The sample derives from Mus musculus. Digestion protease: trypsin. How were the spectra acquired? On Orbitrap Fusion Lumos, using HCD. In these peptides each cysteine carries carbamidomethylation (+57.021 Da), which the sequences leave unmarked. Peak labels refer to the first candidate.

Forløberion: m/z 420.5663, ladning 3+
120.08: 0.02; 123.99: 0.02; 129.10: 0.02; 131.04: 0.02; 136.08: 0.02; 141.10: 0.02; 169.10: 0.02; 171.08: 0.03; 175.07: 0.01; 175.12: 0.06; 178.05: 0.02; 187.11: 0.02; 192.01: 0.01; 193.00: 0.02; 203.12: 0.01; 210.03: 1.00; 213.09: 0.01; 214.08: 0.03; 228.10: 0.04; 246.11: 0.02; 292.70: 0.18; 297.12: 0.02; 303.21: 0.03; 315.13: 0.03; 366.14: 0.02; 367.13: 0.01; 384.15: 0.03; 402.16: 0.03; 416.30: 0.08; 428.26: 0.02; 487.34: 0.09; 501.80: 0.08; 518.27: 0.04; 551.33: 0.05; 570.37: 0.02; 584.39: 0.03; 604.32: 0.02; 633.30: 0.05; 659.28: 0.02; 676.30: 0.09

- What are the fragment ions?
  175.12: y1 +R | 303.21: y2 +K | 416.30: y3 +L | 487.34: y4 +A | 584.39: y5 +P | 292.70: y5²⁺ | 428.26: y7²⁺ +RD | 501.80: y8²⁺ +F | 551.33: y9²⁺ +V | 676.30: b5 | 659.28: b5-NH3 | 131.04: a1 | 518.27: int VFRD | 120.08: Imm-F

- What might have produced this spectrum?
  {"[Carbamyl]-DVFRDPALKR": "fairly confident, 85%"}